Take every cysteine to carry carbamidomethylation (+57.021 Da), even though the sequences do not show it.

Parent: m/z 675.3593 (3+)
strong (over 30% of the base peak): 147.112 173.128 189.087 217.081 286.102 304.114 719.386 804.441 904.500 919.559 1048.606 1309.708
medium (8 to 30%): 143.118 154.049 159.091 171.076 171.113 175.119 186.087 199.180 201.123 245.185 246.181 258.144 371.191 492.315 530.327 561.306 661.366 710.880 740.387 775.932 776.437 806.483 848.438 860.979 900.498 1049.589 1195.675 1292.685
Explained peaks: 147.112 y1 +K; 246.181 y2 +V; 173.128 y3 2+ +V; 492.315 y4 +F; 806.483 y7 +AKD; 919.559 y8 +I; 1048.606 y9 +E; 1195.675 y10 +F; 1309.708 y11 +N; 719.386 y12 2+ +Q; 775.932 y13 2+ +L; 804.441 y14 2+ +G; 860.979 y15 2+ +I; 904.500 y16 2+ +S; 217.081 b2 +SE; 304.114 b3 +S; 1292.685 y11-NH3; 710.880 y12-NH3 2+; 286.102 b3-H2O; 189.087 a2; 143.118 int IG-CO; 171.113 int IG; 201.123 int SI; 258.144 int SIG; 776.437 y13 2+ 13C
Putative peptide: SESIGLQNFEIAKDFVVK (99%)
Modified residues: none; Elemental formula: C92H146N22O29; Calculated mass: 2023.0626 Da; Mass error: -3.2 ppm; Intensity explained: 80%; Bonds covered: 14 of 17; Protein match: Collagen alpha-1(VI) chain (COL6A1, P12109); Measured neutral mass: 2023.056 Da

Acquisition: Sample: Homo sapiens. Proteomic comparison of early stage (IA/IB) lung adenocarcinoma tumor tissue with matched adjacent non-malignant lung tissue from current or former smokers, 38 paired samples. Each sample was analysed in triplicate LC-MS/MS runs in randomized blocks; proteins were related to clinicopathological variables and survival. Sample conditions: material: lung tissue; clinical group: adjacent non-malignant lung tissue; method: nanoLC-MS/MS, Q Exactive Plus, data-dependent, label-free. Fragmented by HCD.